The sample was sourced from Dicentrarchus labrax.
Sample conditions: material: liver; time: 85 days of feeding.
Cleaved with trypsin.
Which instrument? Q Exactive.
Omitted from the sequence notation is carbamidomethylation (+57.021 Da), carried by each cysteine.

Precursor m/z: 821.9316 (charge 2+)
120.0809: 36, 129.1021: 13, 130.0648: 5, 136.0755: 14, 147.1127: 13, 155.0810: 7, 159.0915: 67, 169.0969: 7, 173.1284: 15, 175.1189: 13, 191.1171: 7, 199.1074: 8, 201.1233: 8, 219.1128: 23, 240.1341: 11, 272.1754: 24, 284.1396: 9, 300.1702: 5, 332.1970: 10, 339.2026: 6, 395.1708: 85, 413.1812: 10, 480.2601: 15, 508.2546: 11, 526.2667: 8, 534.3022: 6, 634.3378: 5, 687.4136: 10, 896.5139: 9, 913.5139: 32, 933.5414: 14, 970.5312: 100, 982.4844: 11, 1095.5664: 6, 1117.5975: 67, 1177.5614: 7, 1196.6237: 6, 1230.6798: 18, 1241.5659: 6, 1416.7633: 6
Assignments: 120.0809 = F immonium, 155.0810 = int GP, 159.0915 = W immonium, 175.1189 = y1, 199.1074 = a2, 272.1754 = int WL-CO, 284.1396 = int PW, 300.1702 = int WL, 395.1708 = b3-H2O, 413.1812 = b3, 508.2546 = b4-H2O, 526.2667 = b4, 687.4136 = y6, 913.5139 = y8, 970.5312 = y9, 1117.5975 = y10, 1230.6798 = y11, 1416.7633 = y12
Proposed peptide: EPWLFGPENTALIR
Estimated probability: 99%
Modified residues: none; Formula: C77H115N19O21; Calculated mass: 1641.8515 Da; Explained intensity: 70%; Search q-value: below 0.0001; Taxon: Dicentrarchus labrax